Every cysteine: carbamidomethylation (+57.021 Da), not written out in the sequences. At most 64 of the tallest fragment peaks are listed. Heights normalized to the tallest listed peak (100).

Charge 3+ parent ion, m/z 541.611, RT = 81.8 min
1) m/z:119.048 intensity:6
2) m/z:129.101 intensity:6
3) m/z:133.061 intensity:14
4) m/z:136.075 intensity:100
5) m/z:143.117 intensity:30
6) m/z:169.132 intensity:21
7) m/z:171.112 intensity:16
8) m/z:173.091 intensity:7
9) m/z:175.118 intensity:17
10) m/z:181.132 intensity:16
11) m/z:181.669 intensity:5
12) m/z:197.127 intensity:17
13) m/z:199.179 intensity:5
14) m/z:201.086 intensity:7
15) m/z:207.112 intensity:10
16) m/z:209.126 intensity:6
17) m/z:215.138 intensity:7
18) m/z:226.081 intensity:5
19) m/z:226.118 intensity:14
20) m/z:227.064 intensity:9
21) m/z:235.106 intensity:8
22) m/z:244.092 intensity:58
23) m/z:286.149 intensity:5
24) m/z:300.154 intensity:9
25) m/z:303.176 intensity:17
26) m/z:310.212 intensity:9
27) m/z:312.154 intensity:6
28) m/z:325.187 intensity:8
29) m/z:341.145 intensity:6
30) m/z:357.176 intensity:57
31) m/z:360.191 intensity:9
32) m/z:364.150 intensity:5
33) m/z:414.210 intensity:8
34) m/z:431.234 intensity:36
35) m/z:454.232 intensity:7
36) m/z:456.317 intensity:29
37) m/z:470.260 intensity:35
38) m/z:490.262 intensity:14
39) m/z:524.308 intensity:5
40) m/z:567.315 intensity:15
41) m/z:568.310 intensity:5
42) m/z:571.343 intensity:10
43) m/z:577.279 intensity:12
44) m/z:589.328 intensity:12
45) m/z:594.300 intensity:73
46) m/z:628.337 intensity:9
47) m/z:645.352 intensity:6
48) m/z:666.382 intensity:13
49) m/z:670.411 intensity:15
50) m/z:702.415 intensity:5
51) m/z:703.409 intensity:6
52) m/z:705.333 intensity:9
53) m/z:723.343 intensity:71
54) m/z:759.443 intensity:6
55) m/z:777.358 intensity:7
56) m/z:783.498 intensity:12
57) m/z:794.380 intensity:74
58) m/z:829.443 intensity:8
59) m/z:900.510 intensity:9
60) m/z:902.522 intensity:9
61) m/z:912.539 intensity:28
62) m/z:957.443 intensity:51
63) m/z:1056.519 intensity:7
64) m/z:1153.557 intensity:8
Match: DQILPVYAEYQQR - confident
Modifications: none; Calculated monoisotopic mass: 1621.8100 Da; Bonds covered: 11 of 12; Source protein: ESX-1 secretion-associated protein EspB (espB, P9WJD9); Protein positions: 244-256; Organism: Mycobacterium tuberculosis; Observed mass: 1621.811 Da; Order not shown by the fragments: D1-Q2
Labelled peaks: [(136.075, "Imm-Y"), (169.132, "internal PV-28"), (173.091, "internal AE-28"), (175.118, "y1"), (197.127, "internal PV"), (201.086, "internal AE"), (207.112, "internal YA-28"), (226.081, "b2-18"), (227.064, "b2-17"), (235.106, "internal YA"), (244.092, "b2"), (286.149, "y2-17"), (303.176, "y2"), (310.212, "internal LPV"), (357.176, "b3"), (360.191, "internal PVY"), (364.150, "internal YAE"), (414.210, "y3-17"), (431.234, "y3"), (470.260, "b4"), (567.315, "b5"), (577.279, "y9^2"), (594.300, "y4"), (666.382, "b6"), (705.333, "y5-18"), (723.343, "y5"), (777.358, "y6-17"), (794.380, "y6"), (829.443, "b7"), (957.443, "y7"), (1056.519, "y8"), (1153.557, "y9")]
Further peaks fit a co-eluting peptide: AVELVDPVLK, 2+, precursor 541.83. Ions: b2 171.112, b3 300.154, y4 456.317, y5 571.343, y6 670.411, y7 783.498, y8 912.539

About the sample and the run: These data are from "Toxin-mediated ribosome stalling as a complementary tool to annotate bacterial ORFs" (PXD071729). Species of origin: Mycobacterium tuberculosis H37Rv. Digested with trypsin. Spectrometer: Orbitrap Eclipse.